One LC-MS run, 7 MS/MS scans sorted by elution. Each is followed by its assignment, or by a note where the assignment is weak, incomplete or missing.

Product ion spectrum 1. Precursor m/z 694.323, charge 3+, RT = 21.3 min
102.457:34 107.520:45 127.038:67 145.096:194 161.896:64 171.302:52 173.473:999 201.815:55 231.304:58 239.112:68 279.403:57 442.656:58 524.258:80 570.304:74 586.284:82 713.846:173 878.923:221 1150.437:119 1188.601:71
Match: unassigned

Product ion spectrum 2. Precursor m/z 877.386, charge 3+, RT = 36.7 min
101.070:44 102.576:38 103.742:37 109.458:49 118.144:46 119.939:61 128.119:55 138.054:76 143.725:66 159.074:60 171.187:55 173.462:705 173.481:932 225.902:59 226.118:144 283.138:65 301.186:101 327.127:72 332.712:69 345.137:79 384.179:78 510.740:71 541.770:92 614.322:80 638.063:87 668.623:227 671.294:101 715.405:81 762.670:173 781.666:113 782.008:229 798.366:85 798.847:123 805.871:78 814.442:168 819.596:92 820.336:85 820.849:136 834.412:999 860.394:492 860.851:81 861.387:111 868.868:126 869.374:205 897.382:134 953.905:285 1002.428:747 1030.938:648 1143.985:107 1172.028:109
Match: no peptide assigned

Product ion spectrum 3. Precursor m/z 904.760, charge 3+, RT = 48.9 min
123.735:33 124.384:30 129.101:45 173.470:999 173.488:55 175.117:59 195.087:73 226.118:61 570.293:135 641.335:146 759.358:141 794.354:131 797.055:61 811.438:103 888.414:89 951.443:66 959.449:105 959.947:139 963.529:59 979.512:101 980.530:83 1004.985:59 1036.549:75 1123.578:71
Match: not identified

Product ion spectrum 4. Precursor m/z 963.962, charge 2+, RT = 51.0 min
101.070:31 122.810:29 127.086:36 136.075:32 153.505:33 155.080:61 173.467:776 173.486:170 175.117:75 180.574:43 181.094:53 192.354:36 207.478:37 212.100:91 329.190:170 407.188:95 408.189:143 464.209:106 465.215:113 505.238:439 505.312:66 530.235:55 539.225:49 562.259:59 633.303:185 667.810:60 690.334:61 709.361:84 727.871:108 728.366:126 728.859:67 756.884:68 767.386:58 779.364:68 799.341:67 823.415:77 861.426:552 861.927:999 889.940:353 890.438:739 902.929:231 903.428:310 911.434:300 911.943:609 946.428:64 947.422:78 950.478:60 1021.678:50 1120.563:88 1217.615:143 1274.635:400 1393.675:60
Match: unknown

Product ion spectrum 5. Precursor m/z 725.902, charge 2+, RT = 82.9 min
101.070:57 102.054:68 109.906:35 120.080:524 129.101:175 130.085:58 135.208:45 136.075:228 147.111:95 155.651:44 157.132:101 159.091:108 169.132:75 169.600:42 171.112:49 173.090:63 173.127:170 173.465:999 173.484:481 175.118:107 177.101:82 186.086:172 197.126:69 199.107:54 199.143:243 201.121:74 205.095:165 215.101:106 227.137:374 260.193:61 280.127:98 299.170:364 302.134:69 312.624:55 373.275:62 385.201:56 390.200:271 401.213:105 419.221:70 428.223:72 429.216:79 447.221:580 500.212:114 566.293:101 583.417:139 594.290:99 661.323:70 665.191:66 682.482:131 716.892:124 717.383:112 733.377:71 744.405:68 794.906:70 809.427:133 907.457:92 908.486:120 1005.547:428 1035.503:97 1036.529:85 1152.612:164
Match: QGIFPVSYVDVVK (85%) / something unlisted (15%)
Molecular formula: C69H107N15O19
Calculated monoisotopic mass: 1449.7868 Da
Peaks accounted for: 447.221 [PVSY internal]; 120.080 [F immonium]; 1005.547 [y9]; 299.170 [b3]; 136.075 [Y immonium]; 129.101 [y1-H2O]; 186.086 [b2]; 1152.612 [y10]; 809.427 [y7]; 716.892 [parent-H2O 2+]; 908.486 [y8]; 717.383 [parent-NH3 2+]; 147.111 [y1]; 429.216 [b4-NH3]; 428.223 [b4-H2O]; 130.085 [y1-NH3]; 101.070 [a1]

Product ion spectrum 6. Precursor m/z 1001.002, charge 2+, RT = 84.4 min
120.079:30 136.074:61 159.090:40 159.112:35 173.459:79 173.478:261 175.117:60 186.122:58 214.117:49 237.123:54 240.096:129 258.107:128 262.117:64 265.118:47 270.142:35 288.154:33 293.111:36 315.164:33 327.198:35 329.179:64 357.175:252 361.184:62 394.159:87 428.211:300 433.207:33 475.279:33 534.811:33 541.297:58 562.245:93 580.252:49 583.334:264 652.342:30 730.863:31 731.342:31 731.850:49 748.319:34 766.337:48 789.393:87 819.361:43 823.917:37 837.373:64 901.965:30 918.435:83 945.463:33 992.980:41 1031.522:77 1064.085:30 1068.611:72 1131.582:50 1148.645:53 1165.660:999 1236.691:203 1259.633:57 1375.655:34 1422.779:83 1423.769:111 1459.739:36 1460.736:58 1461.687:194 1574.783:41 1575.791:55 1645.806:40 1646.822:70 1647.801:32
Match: unknown

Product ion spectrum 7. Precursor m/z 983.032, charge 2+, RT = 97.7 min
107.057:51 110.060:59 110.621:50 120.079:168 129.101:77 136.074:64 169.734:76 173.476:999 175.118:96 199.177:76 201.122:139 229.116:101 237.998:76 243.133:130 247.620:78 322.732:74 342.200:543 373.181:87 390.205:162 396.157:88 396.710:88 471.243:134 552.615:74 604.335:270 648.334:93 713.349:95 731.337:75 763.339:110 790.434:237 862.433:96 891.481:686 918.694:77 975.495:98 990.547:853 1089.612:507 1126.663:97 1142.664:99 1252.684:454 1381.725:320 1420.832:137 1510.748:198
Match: LDLLDEYVVTSITITNR (80%) / something unlisted (20%)
Peaks accounted for: 342.200 [b3]; 604.335 [y5]; 1510.748 [y13]; 390.205 [y3]; 201.122 [a2]; 471.243 [LLDE internal]; 229.116 [b2]; 175.118 [y1]; 373.181 [y3-NH3]; 136.074 [Y immonium]

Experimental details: organism=Labeo rohita. Experimental condition: material: intestine tissue; treatment: vehicle (PBS injection); time: 48 hours post infection. The peptides come from proteins digested with trypsin. For these measurements the instrument was Orbitrap Fusion and fragmentation was done by HCD.